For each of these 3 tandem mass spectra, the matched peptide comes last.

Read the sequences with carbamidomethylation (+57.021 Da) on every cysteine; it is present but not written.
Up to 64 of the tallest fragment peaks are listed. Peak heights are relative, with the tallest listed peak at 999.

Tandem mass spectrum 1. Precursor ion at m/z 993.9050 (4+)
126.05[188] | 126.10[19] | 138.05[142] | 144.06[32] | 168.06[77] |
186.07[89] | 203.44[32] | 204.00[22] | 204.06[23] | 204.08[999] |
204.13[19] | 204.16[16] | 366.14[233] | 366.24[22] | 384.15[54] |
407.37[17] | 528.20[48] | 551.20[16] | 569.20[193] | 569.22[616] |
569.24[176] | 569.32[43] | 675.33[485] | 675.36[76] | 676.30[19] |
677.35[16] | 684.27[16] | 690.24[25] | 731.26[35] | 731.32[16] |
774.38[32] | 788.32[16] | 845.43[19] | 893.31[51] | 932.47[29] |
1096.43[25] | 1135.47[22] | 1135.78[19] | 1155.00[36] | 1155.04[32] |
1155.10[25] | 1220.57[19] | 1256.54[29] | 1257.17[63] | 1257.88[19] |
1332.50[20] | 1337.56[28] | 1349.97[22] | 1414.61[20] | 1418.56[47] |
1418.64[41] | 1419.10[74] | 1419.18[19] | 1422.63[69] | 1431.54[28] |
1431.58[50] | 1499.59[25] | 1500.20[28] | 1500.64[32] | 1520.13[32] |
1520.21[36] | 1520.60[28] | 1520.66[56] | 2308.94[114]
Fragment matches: 675.33 y6 | 774.38 y7 +V | 845.43 y8 +A | 932.47 y9 +S | 1220.57 y11 +CQ | 1422.63 y13 +SD | 684.27 b5 | 1332.50 b11 | 1431.58 b12 +V | 138.05 oxonium HexNAc fragment | 144.06 oxonium HexNAc fragment | 168.06 oxonium HexNAc-2H2O | 186.07 oxonium HexNAc-H2O | 204.08 oxonium HexNAc | 366.14 oxonium HexHexNAc | 528.20 oxonium Hex2HexNAc | 1155.00 Y1²⁺ | 1256.54 Y2²⁺ | 1337.56 Y3²⁺ | 1418.56 Y4²⁺ | 1499.59 Y5²⁺ | 2308.94 Y1
Candidates:
#1 FCYN[+1866.6875]VSDCQSAVPGTMNR | 90%
Mods: an N-glycan of composition HexNAc6Hex4 on N4

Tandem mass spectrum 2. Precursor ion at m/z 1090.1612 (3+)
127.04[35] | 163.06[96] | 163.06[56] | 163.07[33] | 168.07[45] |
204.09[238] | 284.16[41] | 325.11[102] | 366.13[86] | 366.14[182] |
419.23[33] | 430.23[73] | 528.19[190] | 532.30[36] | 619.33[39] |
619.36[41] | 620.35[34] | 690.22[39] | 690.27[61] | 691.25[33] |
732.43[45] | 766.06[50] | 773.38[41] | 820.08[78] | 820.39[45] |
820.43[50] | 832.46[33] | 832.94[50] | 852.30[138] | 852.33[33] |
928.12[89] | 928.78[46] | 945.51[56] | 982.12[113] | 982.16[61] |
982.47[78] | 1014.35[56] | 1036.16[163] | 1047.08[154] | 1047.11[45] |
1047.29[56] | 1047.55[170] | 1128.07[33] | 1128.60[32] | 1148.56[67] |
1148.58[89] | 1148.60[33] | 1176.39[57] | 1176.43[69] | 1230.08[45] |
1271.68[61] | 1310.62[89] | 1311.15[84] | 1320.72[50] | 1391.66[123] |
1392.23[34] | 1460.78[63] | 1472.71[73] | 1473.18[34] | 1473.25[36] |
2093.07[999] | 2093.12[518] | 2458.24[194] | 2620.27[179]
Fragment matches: 419.23 y5 | 532.30 y6 +L | 619.33 y7 +S | 732.43 y8 +I | 1460.78 y15 | 430.23 b4 | 773.38 b7 +PM[+15.9949]V | 1271.68 b12 | 284.16 b3-H2O | 168.07 oxonium HexNAc-2H2O | 204.09 oxonium HexNAc | 366.14 oxonium HexHexNAc | 528.19 oxonium Hex2HexNAc | 766.06 Y2³⁺ | 820.08 Y3³⁺ | 928.12 Y5³⁺ | 945.51 Y0²⁺ | 1148.58 Y2²⁺ | 1310.62 Y4²⁺ | 1391.66 Y5²⁺ | 2093.07 Y1 | 2458.24 Y3 | 2620.27 Y4
Candidates:
#1 TSLQPM[+15.9949]VSALN[+1378.4757]ISLGGTGK | 90%
Mods: oxidation on M6 and an N-glycan of composition HexNAc2Hex6 on N11
Source protein: Uromodulin (Umod, Q91X17)
Location: 438-456

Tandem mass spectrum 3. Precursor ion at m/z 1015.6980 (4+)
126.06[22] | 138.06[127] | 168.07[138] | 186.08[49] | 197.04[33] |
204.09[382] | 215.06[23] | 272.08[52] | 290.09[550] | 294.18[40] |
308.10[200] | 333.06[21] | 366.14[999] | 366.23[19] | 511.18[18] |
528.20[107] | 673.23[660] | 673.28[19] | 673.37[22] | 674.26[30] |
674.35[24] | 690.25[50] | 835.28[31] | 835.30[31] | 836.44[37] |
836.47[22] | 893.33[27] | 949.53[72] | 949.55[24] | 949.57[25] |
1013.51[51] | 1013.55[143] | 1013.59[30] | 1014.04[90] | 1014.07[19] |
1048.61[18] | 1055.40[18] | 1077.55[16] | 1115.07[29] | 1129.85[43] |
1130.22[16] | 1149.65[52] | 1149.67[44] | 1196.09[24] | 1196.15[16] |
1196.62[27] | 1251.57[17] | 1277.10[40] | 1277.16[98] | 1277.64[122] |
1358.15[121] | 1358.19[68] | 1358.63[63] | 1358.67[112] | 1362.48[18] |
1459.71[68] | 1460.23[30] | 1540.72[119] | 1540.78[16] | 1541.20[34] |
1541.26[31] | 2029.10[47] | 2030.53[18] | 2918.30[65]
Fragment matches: 294.18 y2 +FK | 836.44 y7 | 949.53 y8 +L | 1048.61 y9 +V | 1149.65 y10 +T | 674.35 b6 | 138.06 oxonium HexNAc fragment | 168.07 oxonium HexNAc-2H2O | 186.08 oxonium HexNAc-H2O | 204.09 oxonium HexNAc | 290.09 oxonium NeuGc-H2O | 308.10 oxonium NeuGc | 366.14 oxonium HexHexNAc | 528.20 oxonium Hex2HexNAc | 1013.55 Y1²⁺ | 1115.07 Y2²⁺ | 1196.09 Y3²⁺ | 1277.16 Y4²⁺ | 1358.15 Y5²⁺
Candidates:
#1 AFVEN[+2236.7623]ITVLENSLVFK | 90%
Mods: an N-glycan of composition HexNAc4Hex5NeuGc2 on N5

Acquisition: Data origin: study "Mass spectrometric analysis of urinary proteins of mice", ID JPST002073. The sample comes from Mus musculus. enzyme=trypsin. Instrument of acquisition: TripleTOF 5600.